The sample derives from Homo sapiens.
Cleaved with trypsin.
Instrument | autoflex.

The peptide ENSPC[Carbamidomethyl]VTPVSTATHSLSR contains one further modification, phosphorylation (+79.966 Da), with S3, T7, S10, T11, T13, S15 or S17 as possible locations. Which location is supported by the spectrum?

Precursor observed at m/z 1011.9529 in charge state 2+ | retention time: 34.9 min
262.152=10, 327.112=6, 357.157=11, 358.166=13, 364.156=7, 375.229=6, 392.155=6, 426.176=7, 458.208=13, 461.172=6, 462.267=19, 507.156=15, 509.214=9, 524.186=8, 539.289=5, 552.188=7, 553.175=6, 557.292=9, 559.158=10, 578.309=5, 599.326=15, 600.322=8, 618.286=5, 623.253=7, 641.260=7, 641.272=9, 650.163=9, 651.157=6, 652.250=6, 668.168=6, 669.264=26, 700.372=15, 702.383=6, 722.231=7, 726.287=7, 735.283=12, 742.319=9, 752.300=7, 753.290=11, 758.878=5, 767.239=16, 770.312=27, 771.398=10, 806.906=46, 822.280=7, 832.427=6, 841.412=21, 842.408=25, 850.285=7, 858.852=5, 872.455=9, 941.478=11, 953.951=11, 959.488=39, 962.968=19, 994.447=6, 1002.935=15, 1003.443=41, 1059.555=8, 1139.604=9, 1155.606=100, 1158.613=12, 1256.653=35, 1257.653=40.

Result: site S3, ENS[Phospho]PC[Carbamidomethyl]VTPVSTATHSLSR. Agreement with b6 at 767.239, y15(2+) at 806.906 and y12 at 1256.653 is found for S3 but not for T7. The signal assigned to y15(2+) at 806.906, y9 at 959.488 and y11 at 1155.606 is compatible with S3 and not with S10. Fits S3, not T11: y15(2+) at 806.906, y9 at 959.488 and y11 at 1155.606.

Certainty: 99%
Peak assignments:
- 1155.606: y11
- 806.906: y15(2+)
- 1003.443: parent-NH3(2+)
- 1257.653: y12 iso1
- 959.488: y9
- 1256.653: y12
- 770.312: b7-H3PO4
- 669.264: b6-H3PO4
- 841.412: y16-H3PO4(2+)
- 462.267: y4
- 962.968: parent-H3PO4(2+)
- 767.239: b6
- 1002.935: parent-H2O(2+)
- 599.326: y5
- 700.372: y6
- 458.208: PC[Carbamidomethyl]VT internal
- 941.478: y9-H2O
- 357.157: PC[Carbamidomethyl]V internal
- 771.398: y7
- 262.152: y2
- 650.163: b5-H2O
- 872.455: y8
- 557.292: PVSTAT internal
- 850.285: b7-H2O
- 651.157: b5-NH3
- 668.168: b5
- 375.229: y3
- 578.309: y11(2+)